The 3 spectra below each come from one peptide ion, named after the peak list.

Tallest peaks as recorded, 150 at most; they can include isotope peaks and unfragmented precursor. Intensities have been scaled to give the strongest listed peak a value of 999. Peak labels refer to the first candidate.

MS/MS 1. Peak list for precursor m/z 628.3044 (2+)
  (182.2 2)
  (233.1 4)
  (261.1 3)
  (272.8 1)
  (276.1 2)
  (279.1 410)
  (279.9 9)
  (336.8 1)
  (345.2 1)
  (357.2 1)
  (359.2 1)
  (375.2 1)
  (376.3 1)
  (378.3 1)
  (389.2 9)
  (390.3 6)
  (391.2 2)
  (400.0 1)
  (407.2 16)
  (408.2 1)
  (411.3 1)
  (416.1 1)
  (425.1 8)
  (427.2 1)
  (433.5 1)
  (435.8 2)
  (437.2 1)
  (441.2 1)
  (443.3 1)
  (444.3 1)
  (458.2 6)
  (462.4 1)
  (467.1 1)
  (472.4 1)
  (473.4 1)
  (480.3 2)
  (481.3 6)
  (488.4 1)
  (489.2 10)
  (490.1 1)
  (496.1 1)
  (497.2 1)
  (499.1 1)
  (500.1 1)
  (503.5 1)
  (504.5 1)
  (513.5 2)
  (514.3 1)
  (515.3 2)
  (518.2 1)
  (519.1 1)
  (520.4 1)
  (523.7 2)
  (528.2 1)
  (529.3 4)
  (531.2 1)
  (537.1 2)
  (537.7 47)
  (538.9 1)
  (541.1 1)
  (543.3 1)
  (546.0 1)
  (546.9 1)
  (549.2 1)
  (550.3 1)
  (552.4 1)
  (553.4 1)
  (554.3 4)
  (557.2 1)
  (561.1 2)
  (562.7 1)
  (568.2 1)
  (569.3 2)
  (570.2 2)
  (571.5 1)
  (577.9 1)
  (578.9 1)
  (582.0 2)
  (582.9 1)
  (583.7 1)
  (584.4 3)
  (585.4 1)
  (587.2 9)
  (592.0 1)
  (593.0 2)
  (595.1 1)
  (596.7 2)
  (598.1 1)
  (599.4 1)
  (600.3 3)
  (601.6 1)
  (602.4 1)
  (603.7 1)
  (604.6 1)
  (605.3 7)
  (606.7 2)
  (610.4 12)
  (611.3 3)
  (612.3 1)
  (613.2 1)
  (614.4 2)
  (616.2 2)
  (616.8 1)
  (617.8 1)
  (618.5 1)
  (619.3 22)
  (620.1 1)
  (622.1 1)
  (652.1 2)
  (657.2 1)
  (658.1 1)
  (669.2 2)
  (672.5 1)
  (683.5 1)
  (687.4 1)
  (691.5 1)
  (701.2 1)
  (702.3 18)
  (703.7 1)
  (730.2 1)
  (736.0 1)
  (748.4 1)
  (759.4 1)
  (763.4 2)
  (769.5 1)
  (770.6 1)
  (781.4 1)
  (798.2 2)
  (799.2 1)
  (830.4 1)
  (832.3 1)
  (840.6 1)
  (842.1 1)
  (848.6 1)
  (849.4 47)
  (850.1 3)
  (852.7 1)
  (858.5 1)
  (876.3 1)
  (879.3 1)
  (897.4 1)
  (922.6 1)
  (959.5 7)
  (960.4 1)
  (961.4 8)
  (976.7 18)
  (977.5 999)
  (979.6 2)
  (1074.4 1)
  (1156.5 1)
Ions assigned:
- y(2), 279.1
- b(5), 849.4
- b(6), 977.5
- b(7)^2, 537.7
- parent-H2O^2, 619.3
Candidate: [+229.1629]-EVEDFQPY
Confidence in the match: 0.90
Theoretical neutral mass: 1254.5971 Da
Precursor mass error: -2.3 ppm
Order not shown by the fragments: E1-F5

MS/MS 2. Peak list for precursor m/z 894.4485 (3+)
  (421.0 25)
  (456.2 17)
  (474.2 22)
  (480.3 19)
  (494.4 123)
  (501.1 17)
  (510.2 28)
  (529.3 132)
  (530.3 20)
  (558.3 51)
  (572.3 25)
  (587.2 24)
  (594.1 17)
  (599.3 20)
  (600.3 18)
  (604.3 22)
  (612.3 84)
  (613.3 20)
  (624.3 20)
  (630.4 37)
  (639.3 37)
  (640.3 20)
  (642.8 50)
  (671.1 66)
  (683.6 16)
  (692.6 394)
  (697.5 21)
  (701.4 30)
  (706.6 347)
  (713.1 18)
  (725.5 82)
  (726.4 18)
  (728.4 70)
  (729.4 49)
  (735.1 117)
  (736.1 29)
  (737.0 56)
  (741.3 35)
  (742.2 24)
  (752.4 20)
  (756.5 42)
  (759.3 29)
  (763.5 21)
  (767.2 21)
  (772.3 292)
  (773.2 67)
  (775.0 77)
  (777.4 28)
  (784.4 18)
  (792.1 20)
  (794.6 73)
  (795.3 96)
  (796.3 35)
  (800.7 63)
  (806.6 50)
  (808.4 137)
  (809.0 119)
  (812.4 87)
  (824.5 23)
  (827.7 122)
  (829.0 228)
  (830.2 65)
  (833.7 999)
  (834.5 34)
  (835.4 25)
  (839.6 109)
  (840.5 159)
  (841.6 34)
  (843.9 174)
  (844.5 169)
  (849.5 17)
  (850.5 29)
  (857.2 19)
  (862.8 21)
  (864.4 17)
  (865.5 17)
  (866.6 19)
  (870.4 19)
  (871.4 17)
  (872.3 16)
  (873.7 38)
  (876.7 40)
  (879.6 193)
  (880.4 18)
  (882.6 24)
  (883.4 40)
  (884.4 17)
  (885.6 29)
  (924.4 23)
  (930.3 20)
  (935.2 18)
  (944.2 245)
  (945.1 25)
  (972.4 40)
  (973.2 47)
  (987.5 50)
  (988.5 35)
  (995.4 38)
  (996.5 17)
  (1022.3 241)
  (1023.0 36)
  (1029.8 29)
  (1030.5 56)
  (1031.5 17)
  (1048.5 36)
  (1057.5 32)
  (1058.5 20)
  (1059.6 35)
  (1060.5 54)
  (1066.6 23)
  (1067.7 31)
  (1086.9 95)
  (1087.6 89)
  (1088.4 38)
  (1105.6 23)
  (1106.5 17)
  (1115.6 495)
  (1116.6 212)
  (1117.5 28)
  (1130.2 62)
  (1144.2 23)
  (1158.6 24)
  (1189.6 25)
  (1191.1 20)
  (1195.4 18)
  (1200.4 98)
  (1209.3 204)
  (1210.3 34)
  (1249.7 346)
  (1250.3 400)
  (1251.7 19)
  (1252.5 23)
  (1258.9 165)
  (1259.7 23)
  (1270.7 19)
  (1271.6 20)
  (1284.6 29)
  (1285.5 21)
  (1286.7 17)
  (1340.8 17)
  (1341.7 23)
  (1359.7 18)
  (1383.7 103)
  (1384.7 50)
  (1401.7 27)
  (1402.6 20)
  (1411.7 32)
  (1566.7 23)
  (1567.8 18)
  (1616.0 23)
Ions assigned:
- y(5), 510.2
- y(6), 639.3
- y(8), 795.3
- y(9), 924.4
- y(10), 995.4
- y(11), 1066.6
- y(14), 1341.7
- y(16), 1566.7
- b(3), 529.3
- b(5), 725.5
- b(6), 840.5
- b(7), 987.5
- b(7)^2, 494.4
- b(8), 1115.6
- b(11), 1411.7
- b(11)^2, 706.6
- b(12)^2, 735.1
- b(13)^2, 808.4
- b(14)^2, 843.9
- b(15)^2, 879.6
- b(16)^2, 944.2
- b(18)^2, 1022.3
- b(19)^2, 1086.9
- b(22)^2, 1209.3
- b(23)^2, 1258.9
- y(8)-H2O, 777.4
- y(11)-H2O, 1048.5
- b(22)-H2O^2, 1200.4
- b(23)-H2O^2, 1249.7
- a(6), 812.4
- a(8), 1087.6
- a(11), 1383.7
- b(3) 13C, 530.3
- y(6) 13C, 640.3
- b(5) 13C, 726.4
- y(8) 13C, 796.3
- b(6) 13C, 841.6
- b(7) 13C, 988.5
- y(10) 13C, 996.5
- b(8) 13C, 1116.6
- y(16) 13C, 1567.8
Candidate: [+229.1629]-GLEPVDFQPQAGFAAEGVESGTVF
Confidence in the match: 0.90
Theoretical neutral mass: 2680.3224 Da
Precursor mass error: +0.5 ppm
Order not shown by the fragments: G1-E3, P4-V5, P9-Q10, G17-V18, S20-T22

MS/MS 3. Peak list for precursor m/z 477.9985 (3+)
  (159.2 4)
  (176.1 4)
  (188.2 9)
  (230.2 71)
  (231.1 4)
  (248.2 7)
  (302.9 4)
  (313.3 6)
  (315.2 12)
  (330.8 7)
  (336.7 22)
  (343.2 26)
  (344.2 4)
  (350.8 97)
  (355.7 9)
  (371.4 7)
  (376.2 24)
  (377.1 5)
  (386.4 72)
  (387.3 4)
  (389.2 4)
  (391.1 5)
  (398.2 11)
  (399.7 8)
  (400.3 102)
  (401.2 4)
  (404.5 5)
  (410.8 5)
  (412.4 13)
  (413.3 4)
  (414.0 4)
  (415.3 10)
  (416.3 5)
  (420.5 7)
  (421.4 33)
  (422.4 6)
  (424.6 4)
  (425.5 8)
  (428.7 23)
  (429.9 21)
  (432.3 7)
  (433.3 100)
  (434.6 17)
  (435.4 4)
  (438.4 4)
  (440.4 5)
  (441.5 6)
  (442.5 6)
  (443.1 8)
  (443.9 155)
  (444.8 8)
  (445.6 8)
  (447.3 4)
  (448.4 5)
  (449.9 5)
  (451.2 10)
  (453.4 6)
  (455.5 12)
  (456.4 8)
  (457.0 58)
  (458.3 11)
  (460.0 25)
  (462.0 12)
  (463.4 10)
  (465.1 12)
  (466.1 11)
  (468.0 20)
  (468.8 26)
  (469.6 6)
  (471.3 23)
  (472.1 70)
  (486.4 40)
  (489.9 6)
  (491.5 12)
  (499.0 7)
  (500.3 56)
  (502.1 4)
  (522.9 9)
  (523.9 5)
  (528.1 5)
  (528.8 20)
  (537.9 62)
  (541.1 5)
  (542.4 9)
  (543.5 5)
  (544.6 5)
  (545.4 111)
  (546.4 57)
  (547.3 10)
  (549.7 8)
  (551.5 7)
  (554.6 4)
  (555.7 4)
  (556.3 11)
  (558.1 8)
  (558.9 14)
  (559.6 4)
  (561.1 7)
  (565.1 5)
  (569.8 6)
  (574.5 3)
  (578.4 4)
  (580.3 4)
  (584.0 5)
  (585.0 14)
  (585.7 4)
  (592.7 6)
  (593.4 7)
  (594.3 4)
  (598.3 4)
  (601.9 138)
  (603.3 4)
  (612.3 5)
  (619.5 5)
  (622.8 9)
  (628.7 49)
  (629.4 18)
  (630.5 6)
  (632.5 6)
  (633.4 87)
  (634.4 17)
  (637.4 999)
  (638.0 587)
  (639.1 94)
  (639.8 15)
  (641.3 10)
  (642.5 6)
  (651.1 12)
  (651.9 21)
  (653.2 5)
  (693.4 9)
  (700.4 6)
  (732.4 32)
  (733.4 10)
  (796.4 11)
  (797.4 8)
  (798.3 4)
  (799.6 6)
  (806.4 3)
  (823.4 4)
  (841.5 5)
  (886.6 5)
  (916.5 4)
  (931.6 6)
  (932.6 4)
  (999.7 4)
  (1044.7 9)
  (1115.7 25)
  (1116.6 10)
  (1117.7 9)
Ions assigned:
- y(1), 376.2
- y(2), 433.3
- y(4), 633.4
- y(5), 732.4
- y(6)^2, 545.4
- b(1), 343.2
- b(2)^2, 350.8
- b(3)^2, 400.3
- b(4)^2, 443.9
- b(5)^2, 500.3
- parent-H2O^3, 472.1
- y(1) 13C, 377.1
- y(4) 13C, 634.4
- y(5) 13C, 733.4
Candidate: [+229.1629]-LK[+229.1629]VSLGK[+229.1629]
Confidence in the match: 0.99
Theoretical neutral mass: 1430.9793 Da
Precursor mass error: -3.9 ppm
Order not shown by the fragments: none

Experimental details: Taxonomy: Rattus norvegicus. Experimental condition: strain: Han Wistar (RjHan:WI); time: 12 weeks on diet; diet: CDAA and CSAA animals mixed in one TMT plex. Proteins were subjected to digestion with trypsin. Note that the data were acquired on Orbitrap Fusion Lumos with CID fragmentation. Fragment tolerance: 0.5 m/z.